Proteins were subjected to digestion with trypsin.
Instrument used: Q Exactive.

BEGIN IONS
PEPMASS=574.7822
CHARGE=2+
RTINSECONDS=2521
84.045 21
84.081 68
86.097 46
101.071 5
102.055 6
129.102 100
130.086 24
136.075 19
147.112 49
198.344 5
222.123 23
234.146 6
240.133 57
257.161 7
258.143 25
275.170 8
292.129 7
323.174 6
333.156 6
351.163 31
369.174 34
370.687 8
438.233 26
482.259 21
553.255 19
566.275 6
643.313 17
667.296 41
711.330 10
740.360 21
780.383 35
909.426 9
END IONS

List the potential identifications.
(pyro)-QKELNDYQK - 0.99

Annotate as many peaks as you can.
129.10 y1-H2O+, 84.08 imm(K-NH3), 240.13 b2+, 147.11 y1+, 86.10 imm(L/I), 667.30 y5+, 780.38 y6+, 369.17 b3+, 351.16 b3-H2O+, 438.23 y3+, 258.14 y2-NH3+, 130.09 y1-NH3+, 222.12 b2-H2O+, 84.05 a1+, 482.26 b4+, 553.26 y4+, 136.08 imm(Y), 711.33 b6+, 909.43 y7+, 275.17 y2+, 292.13 int(YQ), 257.16 y2-H2O+, 102.06 imm(E), 101.07 imm(Q)

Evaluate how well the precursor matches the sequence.
Theoretical m/z 574.7828; mass error -1.0 ppm.

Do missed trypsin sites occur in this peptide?
missed=1; after K2.

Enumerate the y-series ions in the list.
y1, y2, y3, y4, y5, y6 and y7.

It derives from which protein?
EH domain-containing and endocytosis protein 1 (EDE1, P34216), residues 781 to 789.